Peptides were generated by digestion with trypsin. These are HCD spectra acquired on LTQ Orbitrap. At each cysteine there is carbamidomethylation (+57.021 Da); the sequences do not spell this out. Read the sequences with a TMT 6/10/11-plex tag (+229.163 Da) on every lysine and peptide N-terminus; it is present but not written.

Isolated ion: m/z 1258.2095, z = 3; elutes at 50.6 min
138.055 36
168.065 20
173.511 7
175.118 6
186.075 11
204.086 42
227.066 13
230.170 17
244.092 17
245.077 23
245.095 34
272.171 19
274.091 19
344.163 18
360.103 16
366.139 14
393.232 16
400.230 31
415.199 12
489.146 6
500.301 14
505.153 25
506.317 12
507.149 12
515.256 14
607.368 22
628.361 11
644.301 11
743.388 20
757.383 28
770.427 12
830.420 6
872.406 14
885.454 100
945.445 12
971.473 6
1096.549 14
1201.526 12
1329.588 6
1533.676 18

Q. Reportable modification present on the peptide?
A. Yes. Modification list: phosphorylation on S8 and oxidation on M18.

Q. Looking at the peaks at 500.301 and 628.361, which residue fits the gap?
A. Observed difference: 128.060. Matching residue: glutamine (Q). Residue mass: 128.059.

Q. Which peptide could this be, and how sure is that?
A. AAQQDSDS[Phospho]DGEALGGNPM[Oxidation]VAGFQDDVDLEDQPR 0.99

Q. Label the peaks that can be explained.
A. 175.118 (y1), 230.170 (intact tag), 272.171 (y2), 344.163 (int(PM[Oxidation]V)), 400.230 (y3), 415.199 (int(PM[Oxidation]VA)), 500.301 (b3), 515.256 (y4), 628.361 (b4), 644.301 (y5), 743.388 (b5), 757.383 (y6), 830.420 (b6), 872.406 (y7), 945.445 (b7), 971.473 (y8), 1201.526 (y10), 1329.588 (y11), 1533.676 (y13)